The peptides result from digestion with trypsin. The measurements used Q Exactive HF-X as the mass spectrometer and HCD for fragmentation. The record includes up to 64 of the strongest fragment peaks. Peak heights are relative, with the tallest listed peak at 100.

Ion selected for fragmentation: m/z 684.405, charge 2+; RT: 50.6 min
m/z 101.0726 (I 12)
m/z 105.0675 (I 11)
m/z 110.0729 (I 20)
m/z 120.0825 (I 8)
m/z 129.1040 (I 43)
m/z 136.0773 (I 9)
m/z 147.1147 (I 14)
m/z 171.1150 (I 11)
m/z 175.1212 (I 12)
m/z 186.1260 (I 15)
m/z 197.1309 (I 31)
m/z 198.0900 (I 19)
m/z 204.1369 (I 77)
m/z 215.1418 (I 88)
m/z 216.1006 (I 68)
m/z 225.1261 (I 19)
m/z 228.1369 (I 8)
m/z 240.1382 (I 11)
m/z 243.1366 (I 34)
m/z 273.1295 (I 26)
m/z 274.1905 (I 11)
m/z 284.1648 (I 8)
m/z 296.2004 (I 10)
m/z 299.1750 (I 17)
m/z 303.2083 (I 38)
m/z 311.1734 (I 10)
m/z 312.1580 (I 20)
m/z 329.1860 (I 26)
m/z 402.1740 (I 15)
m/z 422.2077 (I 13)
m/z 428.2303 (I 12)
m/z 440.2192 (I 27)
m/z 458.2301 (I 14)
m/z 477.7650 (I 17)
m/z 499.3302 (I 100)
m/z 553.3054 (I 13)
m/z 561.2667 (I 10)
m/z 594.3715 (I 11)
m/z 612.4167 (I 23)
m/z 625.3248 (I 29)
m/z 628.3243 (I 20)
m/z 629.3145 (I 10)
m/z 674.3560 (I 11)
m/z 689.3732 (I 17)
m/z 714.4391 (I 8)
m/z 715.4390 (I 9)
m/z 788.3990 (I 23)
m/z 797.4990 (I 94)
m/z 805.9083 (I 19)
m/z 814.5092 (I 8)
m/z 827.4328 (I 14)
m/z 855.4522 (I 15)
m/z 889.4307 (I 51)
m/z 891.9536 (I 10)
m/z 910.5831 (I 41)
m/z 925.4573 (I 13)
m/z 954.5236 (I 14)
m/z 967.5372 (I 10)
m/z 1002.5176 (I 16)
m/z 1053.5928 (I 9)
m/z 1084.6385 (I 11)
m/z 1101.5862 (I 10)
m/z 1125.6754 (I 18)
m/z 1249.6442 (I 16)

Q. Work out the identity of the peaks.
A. 147.1147 is y(1), 204.1369 is y(2), 303.2083 is y(3), 499.3302 is y(5), 612.4167 is y(6), 797.4990 is y(8), 910.5831 is y(9), 1125.6754 is y(11), 243.1366 is b(2), 458.2301 is b(4), 129.1040 is y(1)-H2O, 186.1260 is y(2)-H2O, 225.1261 is b(2)-H2O, 312.1580 is b(3)-H2O, 440.2192 is b(4)-H2O, 553.3054 is b(5)-H2O, 215.1418 is a(2), 171.1150 is int. LG, 197.1309 is int. PV, 198.0900 is int. SQ-H2O, 216.1006 is int. SQ, 296.2004 is int. PVV, 299.1750 is int. QLG, 311.1734 is int. ISQ-H2O, 329.1860 is int. ISQ, 101.0726 is immonium Q

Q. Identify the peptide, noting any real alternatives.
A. EISQLGQLPVVGK 0.99

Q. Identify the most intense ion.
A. m/z 499.3302 represents y(5), namely the last 5 residues (PVVGK), charge 1+.

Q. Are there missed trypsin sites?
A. Count: 0.